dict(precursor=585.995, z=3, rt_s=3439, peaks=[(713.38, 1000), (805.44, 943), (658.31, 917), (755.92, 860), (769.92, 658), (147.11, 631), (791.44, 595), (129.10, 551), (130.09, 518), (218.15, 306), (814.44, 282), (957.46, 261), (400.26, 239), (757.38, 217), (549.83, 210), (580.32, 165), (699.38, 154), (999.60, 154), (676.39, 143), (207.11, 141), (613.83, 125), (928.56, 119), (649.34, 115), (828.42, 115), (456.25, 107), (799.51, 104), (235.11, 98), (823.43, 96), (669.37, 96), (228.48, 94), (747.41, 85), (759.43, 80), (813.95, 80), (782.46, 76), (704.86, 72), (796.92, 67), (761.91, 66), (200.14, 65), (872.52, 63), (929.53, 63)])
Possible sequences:
  RGLESDVAELRAQLAK: 99%
Modifications: none; Molecular formula: C74H130N24O25; Share of listed intensity explained: 77%; Cleavages seen: 10 of 15; Organism: Homo sapiens; Precursor neutral mass: 1754.963 Da; Residues the ladder does not order: R1-E4, S5-D6, L10-R11
Peak annotations: [(129.10, "y1-H2O"), (130.09, "y1-NH3"), (147.11, "y1"), (200.14, "y2-H2O"), (218.15, "y2"), (400.26, "y7++"), (456.25, "b4"), (549.83, "y10++"), (580.32, "precursor-NH3+++"), (613.83, "b11++"), (649.34, "b12++"), (658.31, "b6"), (704.86, "b13-NH3++"), (713.38, "b13++"), (757.38, "b7"), (769.92, "b14++"), (791.44, "y15-H2O++"), (796.92, "b15-NH3++"), (799.51, "y7"), (805.44, "b15++"), (828.42, "b8"), (928.56, "y8"), (957.46, "b9"), (999.60, "y9")]

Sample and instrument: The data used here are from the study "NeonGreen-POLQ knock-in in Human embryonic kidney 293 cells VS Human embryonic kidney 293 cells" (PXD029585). Source organism: Homo sapiens. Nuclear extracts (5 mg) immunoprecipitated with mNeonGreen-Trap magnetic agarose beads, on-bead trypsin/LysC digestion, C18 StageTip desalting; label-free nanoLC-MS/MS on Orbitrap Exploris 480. Conditions of this sample: strain: HEK-293T; material: nuclear extract; extract: mNeonGreen-Trap immunoprecipitation. Cleaved with trypsin. Peptides were fragmented with HCD and the spectra were recorded on Orbitrap Exploris 480.